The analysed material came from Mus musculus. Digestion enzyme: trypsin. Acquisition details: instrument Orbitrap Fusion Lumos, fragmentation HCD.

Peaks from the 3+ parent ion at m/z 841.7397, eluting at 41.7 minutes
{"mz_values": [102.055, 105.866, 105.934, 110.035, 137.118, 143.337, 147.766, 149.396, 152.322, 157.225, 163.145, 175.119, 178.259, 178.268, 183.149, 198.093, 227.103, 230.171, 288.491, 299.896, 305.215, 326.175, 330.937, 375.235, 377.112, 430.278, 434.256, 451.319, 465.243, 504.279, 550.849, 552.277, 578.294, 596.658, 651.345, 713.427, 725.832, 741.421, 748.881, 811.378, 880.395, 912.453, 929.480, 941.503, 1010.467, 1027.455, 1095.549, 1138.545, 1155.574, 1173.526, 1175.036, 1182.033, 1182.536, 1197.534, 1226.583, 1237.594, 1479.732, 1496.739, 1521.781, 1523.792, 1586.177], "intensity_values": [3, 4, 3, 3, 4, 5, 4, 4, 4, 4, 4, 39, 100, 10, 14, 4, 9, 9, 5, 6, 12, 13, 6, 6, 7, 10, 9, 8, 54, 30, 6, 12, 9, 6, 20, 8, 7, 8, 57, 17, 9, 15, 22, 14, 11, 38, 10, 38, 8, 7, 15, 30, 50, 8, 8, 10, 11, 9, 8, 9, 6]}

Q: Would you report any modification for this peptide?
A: Yes, the peptide carries a TMTpro tag on the N-terminus, carbamidomethylation on C1 and carbamidomethylation on C4.

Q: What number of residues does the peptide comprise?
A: 19 residues.

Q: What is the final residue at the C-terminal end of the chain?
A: R, arginine.

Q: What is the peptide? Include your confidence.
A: [TMTpro]-C[Carbamidomethyl]SVC[Carbamidomethyl]SEPIMPEPGRDETVR (0.99)

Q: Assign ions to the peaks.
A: y1 at 175.12; y3 at 375.24; y4 at 504.28; y8 at 929.48; y10 at 1155.57; y10 2+ at 578.29; y13 at 1496.74; y13 2+ at 748.88; b1 at 465.24; b2 at 552.28; b3 at 651.35; b4 at 811.38; b6 at 1027.46; b8 at 1237.59; b15 2+ at 1010.47; b18 2+ at 1175.04; y8-NH3 at 912.45; y10-NH3 at 1138.55; y13-NH3 at 1479.73; b5-H2O at 880.40; internal EP at 227.10; internal C[Carbamidomethyl]SE at 377.11; E immonium at 102.06; intact tag at 305.22

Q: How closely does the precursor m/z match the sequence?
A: Using the theoretical m/z of 841.7369, one obtains an error of +3.3 ppm.